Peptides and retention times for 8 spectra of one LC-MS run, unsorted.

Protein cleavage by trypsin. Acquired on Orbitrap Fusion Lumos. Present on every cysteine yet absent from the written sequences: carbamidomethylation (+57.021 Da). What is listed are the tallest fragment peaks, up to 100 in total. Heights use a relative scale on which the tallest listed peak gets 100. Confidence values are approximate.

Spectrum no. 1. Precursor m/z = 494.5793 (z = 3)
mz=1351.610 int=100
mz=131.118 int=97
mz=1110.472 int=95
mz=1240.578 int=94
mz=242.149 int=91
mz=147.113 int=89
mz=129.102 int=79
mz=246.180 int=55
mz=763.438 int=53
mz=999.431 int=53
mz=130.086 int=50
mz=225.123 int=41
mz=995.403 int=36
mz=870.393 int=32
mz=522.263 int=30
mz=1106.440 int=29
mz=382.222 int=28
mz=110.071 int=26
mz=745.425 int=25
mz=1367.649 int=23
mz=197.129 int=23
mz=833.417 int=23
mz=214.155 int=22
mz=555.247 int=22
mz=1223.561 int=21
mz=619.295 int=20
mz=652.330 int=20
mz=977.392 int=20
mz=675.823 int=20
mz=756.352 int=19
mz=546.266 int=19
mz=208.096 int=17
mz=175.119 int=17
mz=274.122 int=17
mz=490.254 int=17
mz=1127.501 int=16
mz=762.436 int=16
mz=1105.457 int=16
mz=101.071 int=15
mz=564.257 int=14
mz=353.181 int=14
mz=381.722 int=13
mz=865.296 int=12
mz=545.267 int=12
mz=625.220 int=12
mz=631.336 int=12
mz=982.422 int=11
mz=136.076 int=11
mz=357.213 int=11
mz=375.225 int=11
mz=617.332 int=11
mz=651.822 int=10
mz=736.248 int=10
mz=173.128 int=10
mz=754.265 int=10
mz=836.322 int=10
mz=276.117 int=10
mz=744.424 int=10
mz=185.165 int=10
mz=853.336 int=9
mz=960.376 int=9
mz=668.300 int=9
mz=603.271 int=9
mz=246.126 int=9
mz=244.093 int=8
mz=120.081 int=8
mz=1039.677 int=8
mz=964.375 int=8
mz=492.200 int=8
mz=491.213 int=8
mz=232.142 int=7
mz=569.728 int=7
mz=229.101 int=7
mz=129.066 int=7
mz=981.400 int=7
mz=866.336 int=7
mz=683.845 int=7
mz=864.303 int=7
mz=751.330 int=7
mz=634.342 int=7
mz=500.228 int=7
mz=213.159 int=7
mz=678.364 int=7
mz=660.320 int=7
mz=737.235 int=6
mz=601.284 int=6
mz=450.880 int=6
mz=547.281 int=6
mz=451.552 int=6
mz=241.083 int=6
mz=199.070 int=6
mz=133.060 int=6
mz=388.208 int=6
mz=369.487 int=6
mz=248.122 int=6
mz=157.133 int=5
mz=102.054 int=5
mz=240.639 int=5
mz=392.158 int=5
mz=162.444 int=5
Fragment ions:
y(1) 147.113
y(2) 246.180
y(3) 375.225
y(4) 490.254
y(5) 619.295
y(6) 756.352
y(7) 870.393
y(8) 999.431
y(8)^2+ 500.228
y(9) 1127.501
y(9)^2+ 564.257
y(10) 1240.578
b(2) 242.149
b(11)^2+ 668.300
y(1)-H2O 129.102
y(1)-NH3 130.086
y(3)-H2O 357.213
y(5)-H2O 601.284
y(8)-NH3 982.422
y(8)-H2O^2+ 491.213
y(9)-NH3 1110.472
y(9)-H2O^2+ 555.247
y(10)-NH3 1223.561
y(11)-NH3 1351.610
y(11)-H2O^2+ 675.823
b(2)-NH3 225.123
a(2) 214.155
internal EN 244.093
immonium Q 101.071
immonium E 102.054
immonium H 110.071
Putative IDs:
1) LQLQENHEDEVK, very high, 99%
Retention time: 4.8 min

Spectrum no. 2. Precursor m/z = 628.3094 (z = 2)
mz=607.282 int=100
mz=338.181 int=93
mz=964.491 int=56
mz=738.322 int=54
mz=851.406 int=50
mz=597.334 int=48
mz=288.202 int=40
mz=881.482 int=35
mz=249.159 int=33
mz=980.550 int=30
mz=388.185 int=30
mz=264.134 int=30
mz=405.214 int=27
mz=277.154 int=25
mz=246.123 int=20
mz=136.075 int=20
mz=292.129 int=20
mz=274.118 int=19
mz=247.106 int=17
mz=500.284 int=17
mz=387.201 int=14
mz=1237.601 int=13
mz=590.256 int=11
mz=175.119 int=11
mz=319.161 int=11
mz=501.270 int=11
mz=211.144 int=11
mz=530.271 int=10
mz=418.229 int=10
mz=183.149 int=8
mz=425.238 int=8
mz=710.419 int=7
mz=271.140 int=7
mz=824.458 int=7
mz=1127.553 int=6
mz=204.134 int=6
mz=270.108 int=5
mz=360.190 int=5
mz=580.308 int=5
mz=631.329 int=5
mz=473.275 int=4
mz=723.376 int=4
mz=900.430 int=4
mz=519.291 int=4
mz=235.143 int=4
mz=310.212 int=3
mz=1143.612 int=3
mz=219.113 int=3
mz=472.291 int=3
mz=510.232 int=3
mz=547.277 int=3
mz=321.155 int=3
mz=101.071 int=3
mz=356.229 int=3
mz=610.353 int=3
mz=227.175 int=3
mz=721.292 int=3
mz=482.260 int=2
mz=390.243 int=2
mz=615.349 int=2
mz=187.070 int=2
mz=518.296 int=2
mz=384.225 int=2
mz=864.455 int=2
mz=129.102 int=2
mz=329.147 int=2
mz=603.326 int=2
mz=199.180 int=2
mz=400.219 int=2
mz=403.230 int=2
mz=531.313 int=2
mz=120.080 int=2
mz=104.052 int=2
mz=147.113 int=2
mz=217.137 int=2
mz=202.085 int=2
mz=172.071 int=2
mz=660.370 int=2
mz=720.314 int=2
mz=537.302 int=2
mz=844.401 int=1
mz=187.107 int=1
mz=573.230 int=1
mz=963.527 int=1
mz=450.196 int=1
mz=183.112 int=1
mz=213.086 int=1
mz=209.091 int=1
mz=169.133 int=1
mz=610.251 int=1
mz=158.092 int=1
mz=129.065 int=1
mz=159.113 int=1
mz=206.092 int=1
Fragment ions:
y(1) 175.119
y(2) 338.181
y(4) 510.232
y(5) 607.282
y(6) 738.322
y(7) 851.406
y(8) 964.491
y(9) 1127.553
b(2) 292.129
b(3) 405.214
b(4) 518.296
y(1)-NH3 158.092
y(2)-NH3 321.155
y(5)-NH3 590.256
y(6)-H2O 720.314
y(6)-NH3 721.292
b(2)-H2O 274.118
b(3)-H2O 387.201
b(3)-NH3 388.185
b(4)-H2O 500.284
b(4)-NH3 501.270
b(5)-H2O 631.329
b(8)-H2O 900.430
a(1) 101.071
a(2) 264.134
internal LL-CO 199.180
internal LL 227.175
internal YL-CO 249.159
internal PGD 270.108
internal YL 277.154
immonium M 104.052
immonium Y 136.075
Putative IDs:
1) QYLLMPGDYR, very high, 99%
Retention time: 11.3 min

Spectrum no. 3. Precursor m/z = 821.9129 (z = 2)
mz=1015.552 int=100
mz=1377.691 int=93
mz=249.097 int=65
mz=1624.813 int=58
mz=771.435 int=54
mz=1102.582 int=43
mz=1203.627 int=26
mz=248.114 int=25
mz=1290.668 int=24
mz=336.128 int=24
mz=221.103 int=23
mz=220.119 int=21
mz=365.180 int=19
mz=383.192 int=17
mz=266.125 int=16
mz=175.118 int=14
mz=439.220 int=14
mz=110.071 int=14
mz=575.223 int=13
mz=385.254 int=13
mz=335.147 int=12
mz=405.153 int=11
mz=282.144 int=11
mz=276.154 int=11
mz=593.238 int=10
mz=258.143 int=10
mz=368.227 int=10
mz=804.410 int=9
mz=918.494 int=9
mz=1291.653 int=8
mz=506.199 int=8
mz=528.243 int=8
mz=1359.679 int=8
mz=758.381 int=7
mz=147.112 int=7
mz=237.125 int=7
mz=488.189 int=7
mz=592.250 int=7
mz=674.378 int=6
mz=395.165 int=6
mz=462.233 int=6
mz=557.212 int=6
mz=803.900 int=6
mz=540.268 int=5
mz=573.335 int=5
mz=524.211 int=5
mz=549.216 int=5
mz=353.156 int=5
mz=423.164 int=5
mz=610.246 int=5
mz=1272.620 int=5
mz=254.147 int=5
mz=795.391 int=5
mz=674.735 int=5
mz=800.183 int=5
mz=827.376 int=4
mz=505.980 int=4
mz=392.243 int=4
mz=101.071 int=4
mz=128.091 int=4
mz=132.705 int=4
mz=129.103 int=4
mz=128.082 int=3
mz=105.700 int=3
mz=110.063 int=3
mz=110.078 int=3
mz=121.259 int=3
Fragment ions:
y(1) 175.118
y(3) 385.254
y(5) 573.335
y(6) 674.378
y(7) 771.435
y(8) 918.494
y(9) 1015.552
y(10) 1102.582
y(11) 1203.627
y(12) 1290.668
y(13) 1377.691
b(2) 266.125
b(3) 353.156
y(3)-NH3 368.227
y(13)-H2O 1359.679
b(2)-H2O 248.114
b(2)-NH3 249.097
b(3)-H2O 335.147
b(3)-NH3 336.128
b(4)-NH3 423.164
b(5)-NH3 524.211
b(6)-H2O 610.246
a(1) 101.071
immonium H 110.071
Putative IDs:
1) QHSSTSPFPTSTPLR, very high, 99%
Retention time: 7.4 min

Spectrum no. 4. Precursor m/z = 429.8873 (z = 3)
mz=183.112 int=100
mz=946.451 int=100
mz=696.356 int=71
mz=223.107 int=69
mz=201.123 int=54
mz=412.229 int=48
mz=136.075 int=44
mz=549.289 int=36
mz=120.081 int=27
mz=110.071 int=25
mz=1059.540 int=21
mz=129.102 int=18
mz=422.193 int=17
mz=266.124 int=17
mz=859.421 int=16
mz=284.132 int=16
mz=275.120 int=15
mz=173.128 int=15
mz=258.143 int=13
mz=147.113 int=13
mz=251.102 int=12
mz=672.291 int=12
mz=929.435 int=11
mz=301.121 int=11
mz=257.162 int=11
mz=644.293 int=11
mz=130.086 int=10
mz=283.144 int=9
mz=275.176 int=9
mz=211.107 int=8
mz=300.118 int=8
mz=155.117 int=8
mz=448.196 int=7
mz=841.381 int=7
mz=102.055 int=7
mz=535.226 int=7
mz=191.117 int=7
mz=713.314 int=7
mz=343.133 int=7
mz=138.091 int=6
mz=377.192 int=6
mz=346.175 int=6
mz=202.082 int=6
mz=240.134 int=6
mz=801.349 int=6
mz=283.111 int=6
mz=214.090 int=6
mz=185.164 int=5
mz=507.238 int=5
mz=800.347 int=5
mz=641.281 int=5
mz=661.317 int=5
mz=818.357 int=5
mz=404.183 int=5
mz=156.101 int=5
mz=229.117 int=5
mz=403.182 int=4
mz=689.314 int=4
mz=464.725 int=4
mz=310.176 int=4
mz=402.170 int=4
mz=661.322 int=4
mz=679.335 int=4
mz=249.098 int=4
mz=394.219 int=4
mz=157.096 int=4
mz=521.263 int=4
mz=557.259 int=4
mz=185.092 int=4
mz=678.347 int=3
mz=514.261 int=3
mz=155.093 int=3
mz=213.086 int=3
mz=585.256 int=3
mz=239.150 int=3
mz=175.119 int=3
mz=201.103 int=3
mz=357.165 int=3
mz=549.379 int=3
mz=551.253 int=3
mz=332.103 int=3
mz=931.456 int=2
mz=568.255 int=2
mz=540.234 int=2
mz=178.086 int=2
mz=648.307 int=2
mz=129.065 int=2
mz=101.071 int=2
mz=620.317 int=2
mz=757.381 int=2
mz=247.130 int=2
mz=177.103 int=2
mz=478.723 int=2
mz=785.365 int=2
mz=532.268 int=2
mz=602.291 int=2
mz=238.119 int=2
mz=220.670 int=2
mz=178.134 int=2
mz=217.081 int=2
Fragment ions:
y(1) 147.113
y(2)^2+ 138.091
y(3) 412.229
y(4) 549.289
y(5) 696.356
y(6) 859.421
y(7) 946.451
y(8) 1059.540
b(2) 229.117
b(8)^2+ 507.238
y(1)-H2O 129.102
y(1)-NH3 130.086
y(2)-H2O 257.162
y(2)-NH3 258.143
y(3)-H2O 394.219
y(4)-NH3 532.268
y(5)-NH3 679.335
y(7)-NH3 929.435
y(7)-H2O^2+ 464.725
y(8)-H2O^2+ 521.263
b(2)-H2O 211.107
a(1) 102.055
a(2) 201.123
internal SY-CO 223.107
internal SY 251.102
internal HQ 266.124
internal HHQ 403.182
internal FHH 422.193
internal YFH 448.196
internal SYFH 535.226
internal YFHH 585.256
immonium Q 101.071
immonium H 110.071
immonium F 120.081
immonium Y 136.075
Putative IDs:
1) EVLSYFHHQK, very high, 99%
Retention time: 5.5 min

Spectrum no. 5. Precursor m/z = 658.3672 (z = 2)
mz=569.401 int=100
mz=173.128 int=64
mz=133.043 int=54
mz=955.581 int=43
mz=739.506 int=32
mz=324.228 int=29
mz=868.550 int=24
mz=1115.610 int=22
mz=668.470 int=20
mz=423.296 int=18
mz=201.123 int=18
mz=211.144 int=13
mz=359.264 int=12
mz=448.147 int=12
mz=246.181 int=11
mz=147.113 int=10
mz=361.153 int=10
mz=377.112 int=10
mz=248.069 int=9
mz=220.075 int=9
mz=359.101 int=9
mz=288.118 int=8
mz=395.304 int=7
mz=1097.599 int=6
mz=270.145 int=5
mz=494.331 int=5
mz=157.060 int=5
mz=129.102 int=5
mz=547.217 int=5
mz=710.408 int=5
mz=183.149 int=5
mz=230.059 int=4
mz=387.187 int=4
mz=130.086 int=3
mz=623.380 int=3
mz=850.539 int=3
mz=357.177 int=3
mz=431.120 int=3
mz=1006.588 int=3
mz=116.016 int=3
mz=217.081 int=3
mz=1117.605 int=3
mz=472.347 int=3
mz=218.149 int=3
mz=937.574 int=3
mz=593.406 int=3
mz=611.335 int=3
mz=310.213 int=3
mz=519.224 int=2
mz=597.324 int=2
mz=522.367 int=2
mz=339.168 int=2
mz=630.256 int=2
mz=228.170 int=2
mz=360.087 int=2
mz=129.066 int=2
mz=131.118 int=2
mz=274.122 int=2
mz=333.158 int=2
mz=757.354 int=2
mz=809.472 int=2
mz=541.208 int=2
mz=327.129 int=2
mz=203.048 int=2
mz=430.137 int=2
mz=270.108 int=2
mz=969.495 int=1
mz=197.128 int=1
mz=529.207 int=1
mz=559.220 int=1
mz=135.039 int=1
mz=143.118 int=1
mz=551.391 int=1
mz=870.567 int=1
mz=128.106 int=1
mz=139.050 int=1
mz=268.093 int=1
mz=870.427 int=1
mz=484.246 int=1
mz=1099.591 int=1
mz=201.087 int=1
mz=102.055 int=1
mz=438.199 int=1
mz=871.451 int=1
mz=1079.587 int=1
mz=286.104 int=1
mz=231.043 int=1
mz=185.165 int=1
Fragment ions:
y(1) 147.113
y(2) 246.181
y(3) 359.264
y(4) 472.347
y(5) 569.401
y(6) 668.470
y(7) 739.506
y(8) 868.550
y(9) 955.581
y(10) 1115.610
b(2) 201.123
b(3) 361.153
y(1)-H2O 129.102
y(1)-NH3 130.086
y(2)-H2O 228.170
y(8)-H2O 850.539
y(9)-H2O 937.574
y(10)-H2O 1097.599
b(5)-H2O 559.220
b(6)-H2O 630.256
a(2) 173.128
a(3) 333.158
internal PL-CO 183.149
internal VP 197.128
internal EA 201.087
internal PL 211.144
internal SE 217.081
internal CS-CO 220.075
internal CS-H2O 230.059
internal CS 248.069
internal SEA-H2O 270.108
internal LC 274.122
internal SEA 288.118
internal VPL 310.213
internal PLL 324.228
internal CSE-H2O 359.101
internal CSE 377.112
internal SEAV 387.187
internal VPLL 423.296
internal CSEA 448.147
immonium E 102.055
immonium C(cam) 133.043
Putative IDs:
1) SLCSEAVPLLVK, very high, 99%
Retention time: 12.0 min

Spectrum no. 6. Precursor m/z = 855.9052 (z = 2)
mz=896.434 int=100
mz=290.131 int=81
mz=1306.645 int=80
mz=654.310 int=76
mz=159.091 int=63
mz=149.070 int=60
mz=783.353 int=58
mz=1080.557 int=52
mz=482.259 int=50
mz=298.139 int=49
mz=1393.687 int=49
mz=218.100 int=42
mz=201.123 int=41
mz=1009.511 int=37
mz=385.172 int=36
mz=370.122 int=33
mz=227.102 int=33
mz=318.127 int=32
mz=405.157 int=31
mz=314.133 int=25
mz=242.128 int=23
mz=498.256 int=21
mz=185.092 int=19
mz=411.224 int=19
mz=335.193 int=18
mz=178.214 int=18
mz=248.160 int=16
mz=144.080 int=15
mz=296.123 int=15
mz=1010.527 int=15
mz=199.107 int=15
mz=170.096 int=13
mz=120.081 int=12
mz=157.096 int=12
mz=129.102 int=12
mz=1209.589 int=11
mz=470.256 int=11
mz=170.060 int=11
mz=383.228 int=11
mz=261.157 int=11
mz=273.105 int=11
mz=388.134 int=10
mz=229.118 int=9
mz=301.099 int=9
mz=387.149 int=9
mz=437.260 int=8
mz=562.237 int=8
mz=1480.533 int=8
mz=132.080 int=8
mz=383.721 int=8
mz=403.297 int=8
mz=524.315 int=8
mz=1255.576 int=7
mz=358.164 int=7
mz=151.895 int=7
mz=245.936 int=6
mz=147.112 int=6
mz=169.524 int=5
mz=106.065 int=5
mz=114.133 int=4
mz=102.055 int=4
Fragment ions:
y(1) 147.112
y(2) 248.160
y(3) 335.193
y(4) 482.259
y(6) 654.310
y(7) 783.353
y(8) 896.434
y(9) 1009.511
y(10) 1080.557
y(11) 1209.589
y(12) 1306.645
y(13) 1393.687
b(2) 318.127
b(3) 405.157
y(1)-H2O 129.102
b(3)-H2O 387.149
a(2) 290.131
internal SP-CO 157.096
internal SP 185.092
internal PE-CO 199.107
internal PE 227.102
internal SPE-H2O 296.123
internal PEA 298.139
internal SPE 314.133
internal SPEA 385.172
internal PEAI 411.224
immonium E 102.055
immonium F 120.081
immonium W 159.091
Putative IDs:
1) WMSPEAILEGDFSTK, very high, 99%
Retention time: 15.5 min

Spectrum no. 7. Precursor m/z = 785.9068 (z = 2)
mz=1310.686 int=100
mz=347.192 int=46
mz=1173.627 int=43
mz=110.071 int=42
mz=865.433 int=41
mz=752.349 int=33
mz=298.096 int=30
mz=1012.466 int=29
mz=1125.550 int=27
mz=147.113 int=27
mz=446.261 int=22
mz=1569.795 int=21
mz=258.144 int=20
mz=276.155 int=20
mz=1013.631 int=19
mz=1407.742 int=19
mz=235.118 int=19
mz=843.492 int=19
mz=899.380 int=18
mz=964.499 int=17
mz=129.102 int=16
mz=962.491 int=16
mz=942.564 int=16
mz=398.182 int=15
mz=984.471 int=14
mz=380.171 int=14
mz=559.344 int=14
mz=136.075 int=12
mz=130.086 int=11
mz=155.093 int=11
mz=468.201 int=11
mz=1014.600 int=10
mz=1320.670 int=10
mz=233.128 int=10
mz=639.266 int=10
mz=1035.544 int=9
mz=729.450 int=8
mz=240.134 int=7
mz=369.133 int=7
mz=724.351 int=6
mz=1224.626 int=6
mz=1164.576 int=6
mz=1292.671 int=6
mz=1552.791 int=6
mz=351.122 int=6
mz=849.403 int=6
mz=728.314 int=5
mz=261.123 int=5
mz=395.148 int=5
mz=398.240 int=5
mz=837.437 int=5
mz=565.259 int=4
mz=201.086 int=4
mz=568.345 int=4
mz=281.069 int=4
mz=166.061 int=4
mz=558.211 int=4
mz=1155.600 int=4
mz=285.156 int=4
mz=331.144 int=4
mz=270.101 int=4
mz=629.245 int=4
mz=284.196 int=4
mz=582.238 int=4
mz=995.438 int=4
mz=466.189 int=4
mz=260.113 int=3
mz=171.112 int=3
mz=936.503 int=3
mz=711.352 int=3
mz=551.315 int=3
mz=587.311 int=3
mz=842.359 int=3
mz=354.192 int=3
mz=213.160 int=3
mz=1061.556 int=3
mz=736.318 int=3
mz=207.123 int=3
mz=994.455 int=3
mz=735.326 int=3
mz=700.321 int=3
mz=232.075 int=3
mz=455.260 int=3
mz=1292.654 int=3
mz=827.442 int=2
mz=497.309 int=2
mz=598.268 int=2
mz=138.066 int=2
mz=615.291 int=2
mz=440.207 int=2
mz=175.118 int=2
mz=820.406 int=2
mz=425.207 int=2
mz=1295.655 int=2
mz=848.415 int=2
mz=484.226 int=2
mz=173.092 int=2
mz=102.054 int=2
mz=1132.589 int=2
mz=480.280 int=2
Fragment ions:
y(1) 147.113
y(2) 276.155
y(3) 347.192
y(4) 446.261
y(5) 559.344
y(7) 729.450
y(8) 843.492
y(9) 942.564
y(11) 1173.627
y(12) 1310.686
y(13) 1407.742
b(2) 261.123
b(3) 398.182
b(4) 558.211
b(5) 629.245
b(6) 728.314
b(7) 842.359
b(8) 899.380
b(9) 1012.466
b(10) 1125.550
b(11) 1224.626
b(12) 1295.655
y(1)-H2O 129.102
y(1)-NH3 130.086
y(2)-H2O 258.144
y(12)-H2O 1292.671
b(3)-H2O 380.171
b(9)-H2O 994.455
b(9)-NH3 995.438
a(2) 233.128
a(6) 700.321
a(9) 984.471
internal AV 171.112
internal AE-CO 173.092
internal AE 201.086
internal PH-CO 207.123
internal LV 213.160
internal CA 232.075
internal PH 235.118
internal HC-CO 270.101
internal GLL 284.196
internal AVN 285.156
internal HC 298.096
internal CAV 331.144
internal HCA 369.133
internal PHC 395.148
internal NGLL 398.240
internal PHCA 466.189
internal HCAV 468.201
immonium E 102.054
immonium H 110.071
immonium Y 136.075
Putative IDs:
1) YPHCAVNGLLVAEK, very high, 99%
Retention time: 8.2 min

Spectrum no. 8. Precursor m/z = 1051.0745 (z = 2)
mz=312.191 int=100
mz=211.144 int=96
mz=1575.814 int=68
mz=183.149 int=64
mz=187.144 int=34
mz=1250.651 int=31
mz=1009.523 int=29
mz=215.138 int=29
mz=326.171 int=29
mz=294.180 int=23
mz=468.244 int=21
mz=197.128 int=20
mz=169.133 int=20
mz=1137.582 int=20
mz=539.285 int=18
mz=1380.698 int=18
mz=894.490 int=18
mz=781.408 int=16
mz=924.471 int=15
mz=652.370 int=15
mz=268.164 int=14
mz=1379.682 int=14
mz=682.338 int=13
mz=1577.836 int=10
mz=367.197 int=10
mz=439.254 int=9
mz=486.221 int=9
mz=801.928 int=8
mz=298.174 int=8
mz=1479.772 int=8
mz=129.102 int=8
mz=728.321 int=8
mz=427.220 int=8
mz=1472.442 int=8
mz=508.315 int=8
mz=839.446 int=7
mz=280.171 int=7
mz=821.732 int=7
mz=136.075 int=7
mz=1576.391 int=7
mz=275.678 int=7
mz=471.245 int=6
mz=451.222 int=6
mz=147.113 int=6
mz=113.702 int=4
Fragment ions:
y(1) 147.113
y(3) 367.197
y(4) 468.244
y(5) 539.285
y(6) 652.370
y(7) 781.408
y(8) 894.490
y(9) 1009.523
y(10) 1137.582
y(11) 1250.651
y(12) 1379.682
y(14) 1575.814
b(2) 215.138
b(3) 312.191
y(1)-H2O 129.102
y(4)-NH3 451.222
b(2)-H2O 197.128
b(3)-H2O 294.180
b(5)-H2O 508.315
a(2) 187.144
internal IP-CO 183.149
internal IP 211.144
internal TPV 298.174
internal PVE 326.171
internal TPVE 427.220
internal PVEI 439.254
internal DLEL 471.245
internal EIQD 486.221
internal PVEIQD 682.338
immonium Y 136.075
Putative IDs:
1) TIPLTPVEIQDLELATGYK, very high, 99%
Retention time: 16.1 min